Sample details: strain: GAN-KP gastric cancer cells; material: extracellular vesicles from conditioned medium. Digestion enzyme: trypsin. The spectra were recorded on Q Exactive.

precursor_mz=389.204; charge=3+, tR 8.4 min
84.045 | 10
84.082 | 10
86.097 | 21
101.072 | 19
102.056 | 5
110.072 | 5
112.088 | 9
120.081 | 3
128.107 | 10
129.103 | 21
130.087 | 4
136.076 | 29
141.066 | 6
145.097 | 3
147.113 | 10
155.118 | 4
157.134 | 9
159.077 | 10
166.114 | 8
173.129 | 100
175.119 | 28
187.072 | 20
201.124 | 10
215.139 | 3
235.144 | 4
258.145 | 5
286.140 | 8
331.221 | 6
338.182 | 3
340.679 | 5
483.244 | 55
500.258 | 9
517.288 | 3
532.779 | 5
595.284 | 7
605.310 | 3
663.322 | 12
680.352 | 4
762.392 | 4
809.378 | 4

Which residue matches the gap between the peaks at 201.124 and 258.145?
The observed gap, 57.021, agrees with the residue mass of glycine (G), 57.021.

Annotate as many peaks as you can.
ion	m/z
y1	175.119
y2	331.221
y2++	166.114
y4	517.288
y5	680.352
y5++	340.679
y8++	483.244
y9++	532.779
b2	201.124
b3	258.145
y4-NH3	500.258
y5-NH3	663.322
y6-NH3	762.392
a2	173.129
internal GE-CO	159.077
internal GE	187.072
internal VGE	286.140
imm. E-H2O	84.045
imm. E	102.056
imm. R-NH3	112.088
imm. Y	136.076

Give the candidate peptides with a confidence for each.
1) TVGEVYGERR (0.99)

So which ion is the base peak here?
Peak at m/z 173.129, assigned a2: the first 2 residues (TV), charge 1+, minus CO.

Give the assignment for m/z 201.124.
The ion b2 gives the peak at m/z 201.124; it corresponds to the first 2 residues (TV), charge 1+.

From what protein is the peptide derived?
Choline transporter-like protein 4 (Slc44a4, Q91VA1), residues 133 to 142.